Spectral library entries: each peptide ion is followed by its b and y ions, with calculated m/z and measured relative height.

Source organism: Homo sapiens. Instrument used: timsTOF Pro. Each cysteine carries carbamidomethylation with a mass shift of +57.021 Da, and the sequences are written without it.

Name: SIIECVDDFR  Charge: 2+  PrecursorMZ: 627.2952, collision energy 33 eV
314.21 [41] b3
322.19 [68] y2
437.21 [51] y3
443.25 [31] b4
552.24 [73] y4
651.31 [46] y5
811.34 [100] y6
940.38 [34] y7
1053.47 [36] y8

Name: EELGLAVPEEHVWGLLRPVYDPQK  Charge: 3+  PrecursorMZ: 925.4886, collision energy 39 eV
372.22 [54] y3
429.20 [80] b4
542.28 [74] b5
602.80 [55] b11(2+)
613.32 [64] b6
650.31 [53] y5
712.39 [46] b7
1032.04 [48] y17(2+)
1081.57 [100] y18(2+)
1115.62 [34] y9
1117.09 [42] y19(2+)
1202.12 [35] b21(2+)
1202.14 [34] y21(2+)
1258.69 [37] y22(2+)

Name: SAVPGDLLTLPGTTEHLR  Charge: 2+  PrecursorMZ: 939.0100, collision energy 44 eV
355.20 [45] b4
640.33 [61] b7
756.40 [56] y6
910.47 [73] y8
967.55 [36] b10
1023.56 [70] y9
1124.61 [100] y10

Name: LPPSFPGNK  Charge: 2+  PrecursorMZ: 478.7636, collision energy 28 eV
211.14 [19] b2
261.16 [100] y2
318.18 [73] y3
639.35 [85] b6
649.33 [56] y6
746.38 [89] y7
843.44 [12] y8

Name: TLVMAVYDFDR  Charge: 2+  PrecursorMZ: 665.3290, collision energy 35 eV
437.21 [63] y3
516.29 [82] b5
552.24 [72] y4
715.30 [35] y5
814.37 [55] y6
885.41 [76] y7
1016.45 [100] y8
1115.52 [55] y9